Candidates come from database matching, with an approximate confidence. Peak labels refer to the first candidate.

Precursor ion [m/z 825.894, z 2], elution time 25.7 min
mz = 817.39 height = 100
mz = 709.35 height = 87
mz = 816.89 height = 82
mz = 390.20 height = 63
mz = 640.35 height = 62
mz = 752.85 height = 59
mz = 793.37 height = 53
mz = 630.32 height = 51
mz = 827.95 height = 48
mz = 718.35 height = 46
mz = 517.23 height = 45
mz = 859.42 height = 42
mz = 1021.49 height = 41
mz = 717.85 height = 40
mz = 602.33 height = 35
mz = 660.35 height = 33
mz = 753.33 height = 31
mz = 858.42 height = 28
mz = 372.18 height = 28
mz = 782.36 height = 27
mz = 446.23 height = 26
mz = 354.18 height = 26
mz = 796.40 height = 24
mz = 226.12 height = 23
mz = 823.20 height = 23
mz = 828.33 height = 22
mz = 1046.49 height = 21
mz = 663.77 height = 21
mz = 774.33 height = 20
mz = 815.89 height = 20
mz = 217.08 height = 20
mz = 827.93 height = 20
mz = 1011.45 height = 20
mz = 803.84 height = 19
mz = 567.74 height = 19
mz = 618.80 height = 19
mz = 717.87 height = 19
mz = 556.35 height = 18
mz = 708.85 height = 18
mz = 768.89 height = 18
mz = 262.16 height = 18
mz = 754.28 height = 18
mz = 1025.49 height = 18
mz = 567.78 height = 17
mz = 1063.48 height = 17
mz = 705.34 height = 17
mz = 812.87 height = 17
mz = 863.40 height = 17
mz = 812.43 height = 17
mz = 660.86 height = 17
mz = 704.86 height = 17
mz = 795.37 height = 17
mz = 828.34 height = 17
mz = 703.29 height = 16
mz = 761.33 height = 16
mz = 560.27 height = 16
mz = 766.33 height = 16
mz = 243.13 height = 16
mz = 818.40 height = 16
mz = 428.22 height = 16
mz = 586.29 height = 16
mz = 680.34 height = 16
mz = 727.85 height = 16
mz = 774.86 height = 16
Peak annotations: b2 (217.08), IE internal (243.13), y3 (390.20), b5 (517.23), y9++ (567.78), b6 (630.32), y5 (640.35), y11++ (660.35), y12-H2O++ (708.85), y12-NH3++ (709.35), y12++ (717.85), y12++ 13C (718.35), b13++ (752.85), y13++ (782.36), b7 (793.37), precursor-H2O++ (816.89), precursor-NH3++ (817.39), y7 (858.42), b9 (1011.45), y8 (1021.49)
Peptide candidates: {"SEDKGLYSMHIENK": "50%", "SEDKGIYSMHIENK": "50%"}
I/L variants: identical fragment masses.
Observed mass: 1649.773 Da

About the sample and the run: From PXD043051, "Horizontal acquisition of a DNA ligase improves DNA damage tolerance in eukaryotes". Biological source: Adineta vaga. Experimental condition: material: whole animal soluble protein extract. Protease: trypsin. Instrument | timsTOF Pro.